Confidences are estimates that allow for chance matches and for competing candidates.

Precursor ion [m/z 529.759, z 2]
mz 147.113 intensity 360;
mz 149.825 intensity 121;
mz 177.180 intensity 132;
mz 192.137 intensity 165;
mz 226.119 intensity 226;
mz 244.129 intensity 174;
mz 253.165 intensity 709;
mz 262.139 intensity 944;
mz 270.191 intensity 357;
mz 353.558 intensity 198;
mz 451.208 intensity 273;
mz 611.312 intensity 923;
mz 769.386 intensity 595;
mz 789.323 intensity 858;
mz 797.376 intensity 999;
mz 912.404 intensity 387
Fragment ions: 147.11 [y(1) +K] | 262.14 [y(2) +D] | 789.32 [y(7)] | 270.19 [b(2) +LR] | 611.31 [b(5) +PED] | 797.38 [b(7) +GE] | 912.40 [b(8) +D] | 244.13 [y(2)-H2O] | 253.17 [b(2)-NH3] | 769.39 [a(7)]
Sequences that fit:
- LRPEDGEDK | 99%
Modifications: none | Elemental formula: C43H71N13O18 | Intensity explained: 85% | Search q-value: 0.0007 | Protein: Mitotic interactor and substrate of PLK1 (MISP, Q8IVT2) | Species: Homo sapiens | Precursor neutral mass: 1057.503 Da | Termini: one end was not made by the enzyme | Residues the ladder does not order: L1-R2, P3-D5, G6-E7

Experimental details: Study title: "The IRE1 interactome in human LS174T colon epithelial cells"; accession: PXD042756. Sample source (organism): Homo sapiens. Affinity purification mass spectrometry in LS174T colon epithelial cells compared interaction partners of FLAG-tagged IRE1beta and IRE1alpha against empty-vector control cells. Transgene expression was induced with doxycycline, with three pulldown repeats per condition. Sample details: strain: LS174T; material: colon epithelial cell line. Protease for the digest: trypsin. Analysis was carried out on Q Exactive. The peak lists were processed by MaxQuant, which moves fragments of known charge to their 1+ m/z.